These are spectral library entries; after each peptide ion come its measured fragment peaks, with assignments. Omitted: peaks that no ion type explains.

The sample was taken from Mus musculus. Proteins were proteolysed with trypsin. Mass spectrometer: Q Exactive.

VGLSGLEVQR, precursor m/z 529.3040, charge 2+
173.13	2 (internal LS-28)
175.12	9 (y1)
201.12	5 (internal LS)
229.12	1 (internal EV)
242.19	51 (a3)
258.15	1 (internal GLS)
270.18	6 (b3)
339.20	8 (b4-18)
357.21	4 (b4)
531.29	2 (y4)
701.40	15 (y6)
771.40	5 (y7-17)
788.43	100 (y7)
901.51	19 (y8)
Est. probability: 95%
Alternative assignments: VGLSLGEVQR | 5%

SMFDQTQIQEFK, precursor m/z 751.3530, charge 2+
130.09	8 (y1-17)
147.11	10 (y1)
191.08	100 (a2)
219.08	52 (b2)
230.11	13 (internal QT)
235.11	12 (internal FD-28)
263.10	50 (internal FD)
294.18	60 (y2)
391.16	13 (internal FDQ)
405.18	10 (internal QEF)
405.21	32 (y3-18)
423.22	13 (y3)
533.27	31 (y4-18)
534.26	37 (y4-17)
551.28	66 (y4)
664.37	64 (y5)
792.43	48 (y6)
893.47	91 (y7)
1004.50	37 (y8-17)
1021.53	31 (y8)
1136.56	54 (y9)
1283.63	39 (y10)
Est. probability: 99%